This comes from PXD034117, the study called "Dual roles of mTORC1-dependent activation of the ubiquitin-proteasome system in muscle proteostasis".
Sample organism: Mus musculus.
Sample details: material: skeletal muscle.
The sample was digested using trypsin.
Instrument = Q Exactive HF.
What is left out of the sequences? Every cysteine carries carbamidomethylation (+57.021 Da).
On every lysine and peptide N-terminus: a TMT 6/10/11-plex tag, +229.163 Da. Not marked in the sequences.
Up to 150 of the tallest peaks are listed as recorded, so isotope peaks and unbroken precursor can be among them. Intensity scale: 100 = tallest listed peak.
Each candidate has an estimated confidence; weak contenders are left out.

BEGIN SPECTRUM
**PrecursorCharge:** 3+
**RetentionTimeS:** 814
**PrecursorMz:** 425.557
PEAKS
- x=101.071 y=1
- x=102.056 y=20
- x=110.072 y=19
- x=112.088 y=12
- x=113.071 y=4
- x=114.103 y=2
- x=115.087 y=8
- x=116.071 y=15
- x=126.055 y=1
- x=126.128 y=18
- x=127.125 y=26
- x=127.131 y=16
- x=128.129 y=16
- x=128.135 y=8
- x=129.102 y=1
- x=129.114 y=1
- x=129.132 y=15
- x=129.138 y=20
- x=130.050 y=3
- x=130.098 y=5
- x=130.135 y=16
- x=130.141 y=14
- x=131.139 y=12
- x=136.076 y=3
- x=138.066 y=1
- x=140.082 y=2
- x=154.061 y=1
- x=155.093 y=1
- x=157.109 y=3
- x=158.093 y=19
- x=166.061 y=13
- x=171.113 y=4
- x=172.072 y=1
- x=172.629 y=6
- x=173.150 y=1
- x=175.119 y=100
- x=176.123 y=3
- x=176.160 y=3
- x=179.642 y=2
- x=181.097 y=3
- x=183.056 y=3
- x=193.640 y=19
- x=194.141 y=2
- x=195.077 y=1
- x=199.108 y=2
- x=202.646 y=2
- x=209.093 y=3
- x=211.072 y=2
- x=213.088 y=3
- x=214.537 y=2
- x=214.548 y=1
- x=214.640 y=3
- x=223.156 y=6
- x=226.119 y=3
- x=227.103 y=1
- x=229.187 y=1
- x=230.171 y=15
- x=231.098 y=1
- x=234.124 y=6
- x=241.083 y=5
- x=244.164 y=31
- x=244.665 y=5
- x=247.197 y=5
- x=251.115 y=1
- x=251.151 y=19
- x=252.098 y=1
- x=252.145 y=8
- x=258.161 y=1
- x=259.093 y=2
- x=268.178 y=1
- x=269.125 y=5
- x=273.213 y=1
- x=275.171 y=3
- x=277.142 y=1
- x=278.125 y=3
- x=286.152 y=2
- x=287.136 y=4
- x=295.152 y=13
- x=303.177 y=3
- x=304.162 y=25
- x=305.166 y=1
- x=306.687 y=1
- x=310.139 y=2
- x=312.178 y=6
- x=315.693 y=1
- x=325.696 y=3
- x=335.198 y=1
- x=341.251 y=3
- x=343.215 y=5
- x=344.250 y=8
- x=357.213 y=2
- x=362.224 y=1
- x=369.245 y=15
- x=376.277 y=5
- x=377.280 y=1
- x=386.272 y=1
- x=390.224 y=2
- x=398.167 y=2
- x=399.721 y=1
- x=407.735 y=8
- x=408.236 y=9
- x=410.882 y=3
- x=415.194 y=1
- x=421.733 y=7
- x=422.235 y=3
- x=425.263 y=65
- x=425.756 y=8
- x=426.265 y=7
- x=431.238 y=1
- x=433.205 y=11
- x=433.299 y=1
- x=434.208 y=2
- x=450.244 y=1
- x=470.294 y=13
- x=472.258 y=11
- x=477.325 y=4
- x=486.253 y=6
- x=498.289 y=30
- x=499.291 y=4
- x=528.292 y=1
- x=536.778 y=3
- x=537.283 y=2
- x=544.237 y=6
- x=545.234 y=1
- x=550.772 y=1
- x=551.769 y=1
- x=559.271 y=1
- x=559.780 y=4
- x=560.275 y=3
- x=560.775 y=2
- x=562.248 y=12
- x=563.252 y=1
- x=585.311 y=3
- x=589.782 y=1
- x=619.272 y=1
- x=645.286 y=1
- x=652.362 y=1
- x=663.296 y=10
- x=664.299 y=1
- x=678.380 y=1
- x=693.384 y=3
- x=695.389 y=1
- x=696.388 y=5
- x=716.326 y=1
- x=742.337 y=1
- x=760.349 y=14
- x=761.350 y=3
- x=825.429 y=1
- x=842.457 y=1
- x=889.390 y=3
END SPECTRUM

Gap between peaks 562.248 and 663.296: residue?
The distance between the peaks is 101.048, which fits the residue mass of threonine (T), 101.048.

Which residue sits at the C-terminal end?
Arginine (R).

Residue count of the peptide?
8 residues in total.

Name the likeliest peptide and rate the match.
REPTEEER - firm, 99%

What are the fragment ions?
175.119,y1
498.289,b2-NH3
127.125,tag reporter
304.162,y2
129.138,tag reporter
102.056,immonium E
193.640,b1++
158.093,y1-NH3
126.128,tag reporter
127.131,tag reporter
128.129,tag reporter
130.135,tag reporter
230.171,whole tag
129.132,tag reporter
760.349,y6
130.141,tag reporter
112.088,immonium R-NH3
562.248,y4
131.139,tag reporter
433.205,y3
663.296,y5
128.135,tag reporter
421.733,b5++
486.253,b6++
544.237,y4-H2O
696.388,b4-NH3
241.083,EE-H2O internal
499.291,b2-NH3 iso1
171.113,PT-CO internal
287.136,y2-NH3
176.123,y1 iso1
209.093,EP-H2O internal
422.235,b5++ iso1
213.088,TE-H2O internal
181.097,PT-H2O internal
761.350,y6 iso1
889.390,y7
157.109,y1-H2O
286.152,y2-H2O
259.093,EE internal
357.213,b4++
194.141,b1++ iso1
199.108,PT internal
434.208,y3 iso1
415.194,y3-H2O
742.337,y6-H2O
258.161,b2++
305.166,y2 iso1
664.299,y5 iso1
386.272,b1
563.252,y4 iso1
645.286,y5-H2O
550.772,b7++
231.098,TE internal
227.103,EP internal
306.687,b3++
842.457,b5
825.429,b5-NH3
129.114,immonium R